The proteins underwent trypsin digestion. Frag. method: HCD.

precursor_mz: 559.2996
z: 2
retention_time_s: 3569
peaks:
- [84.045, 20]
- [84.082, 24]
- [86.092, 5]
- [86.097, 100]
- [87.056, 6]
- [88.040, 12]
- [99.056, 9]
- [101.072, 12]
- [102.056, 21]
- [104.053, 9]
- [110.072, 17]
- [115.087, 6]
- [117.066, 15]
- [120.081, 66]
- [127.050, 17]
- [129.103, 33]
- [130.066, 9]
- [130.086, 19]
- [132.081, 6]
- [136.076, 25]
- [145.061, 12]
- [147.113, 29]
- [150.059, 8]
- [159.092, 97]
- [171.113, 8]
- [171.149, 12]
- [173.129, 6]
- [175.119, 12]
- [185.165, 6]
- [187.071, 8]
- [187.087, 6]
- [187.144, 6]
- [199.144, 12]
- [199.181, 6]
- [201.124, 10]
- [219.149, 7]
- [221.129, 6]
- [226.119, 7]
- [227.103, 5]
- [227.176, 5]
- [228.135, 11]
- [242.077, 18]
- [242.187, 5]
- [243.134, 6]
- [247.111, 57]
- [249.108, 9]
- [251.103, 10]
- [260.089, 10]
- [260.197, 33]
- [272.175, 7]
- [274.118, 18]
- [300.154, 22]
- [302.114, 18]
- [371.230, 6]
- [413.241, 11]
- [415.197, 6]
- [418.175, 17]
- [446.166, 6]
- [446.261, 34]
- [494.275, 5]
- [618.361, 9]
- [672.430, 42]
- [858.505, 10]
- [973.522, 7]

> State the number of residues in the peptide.
10 residues long.

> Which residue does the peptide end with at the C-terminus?
K, lysine.

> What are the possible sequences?
GSDWILGELK
Confidence: 99%

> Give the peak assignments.
mz,ion
84.045,imm(E-H2O)
84.082,imm(K-NH3)
86.097,imm(L/I)
88.040,imm(D)
102.056,imm(E)
117.066,a2
127.050,b2-H2O
129.103,y1-H2O
130.086,y1-NH3
145.061,b2
147.113,y1
159.092,imm(W)
171.113,internal-LG
187.071,internal-GE
199.181,internal-IL-CO
227.176,internal-IL
242.077,b3-H2O
242.187,y2-H2O
243.134,internal-EL
260.089,b3
260.197,y2
274.118,internal-DW-CO
300.154,internal-LGE
302.114,internal-DW
371.230,y3-H2O
413.241,internal-ILGE
415.197,internal-DWI
418.175,a4
446.166,b4
446.261,y4
672.430,y6
858.505,y7

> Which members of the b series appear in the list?
b2, b3 and b4.

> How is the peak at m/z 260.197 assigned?
At m/z 260.197 the ion is y2, which denotes the last 2 residues (LK), charge 1+.